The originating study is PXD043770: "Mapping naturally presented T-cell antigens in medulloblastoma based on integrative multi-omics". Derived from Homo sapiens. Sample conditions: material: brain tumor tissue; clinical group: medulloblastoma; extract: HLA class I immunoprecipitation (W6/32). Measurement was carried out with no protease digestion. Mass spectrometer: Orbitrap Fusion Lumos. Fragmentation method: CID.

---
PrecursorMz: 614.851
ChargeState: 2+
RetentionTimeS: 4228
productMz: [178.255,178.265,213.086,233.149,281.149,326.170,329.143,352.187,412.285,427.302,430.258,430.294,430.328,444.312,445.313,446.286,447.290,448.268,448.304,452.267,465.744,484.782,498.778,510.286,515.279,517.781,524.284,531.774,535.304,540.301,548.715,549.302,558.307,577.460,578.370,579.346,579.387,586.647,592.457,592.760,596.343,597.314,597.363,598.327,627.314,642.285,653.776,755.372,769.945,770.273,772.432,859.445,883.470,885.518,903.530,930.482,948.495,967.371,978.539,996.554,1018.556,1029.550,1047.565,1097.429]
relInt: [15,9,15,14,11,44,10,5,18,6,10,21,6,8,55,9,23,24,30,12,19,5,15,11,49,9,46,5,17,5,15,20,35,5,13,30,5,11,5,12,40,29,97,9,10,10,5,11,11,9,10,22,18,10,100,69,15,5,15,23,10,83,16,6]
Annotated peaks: 233.149 [y(2)]; 326.170 [b(3)]; 452.267 [y(8)²⁺]; 498.778 [b(9)²⁺]; 540.301 [b(10)-H2O²⁺]; 549.302 [b(10)²⁺]; 558.307 [y(10)²⁺]; 627.314 [b(6)]; 642.285 [internal PDPGFQ]; 755.372 [b(7)]; 883.470 [b(8)]; 885.518 [y(8)-H2O]; 903.530 [y(8)]; 978.539 [b(9)-H2O]; 996.554 [b(9)]; 1018.556 [y(9)]
Proposed peptide: LPDPGFQKITL
Match confidence: very high
Other possibilities: none close
Modified residues: none | Calculated monoisotopic mass: 1227.6863 Da | Share of listed intensity explained: 27% | Cleavages seen: 8 of 10 | Source protein: Protein mono-ADP-ribosyltransferase PARP12 (PARP12, Q9H0J9) | Protein's organism: Homo sapiens | Measured neutral mass: 1227.687 Da | Order taken from the database: P4-F6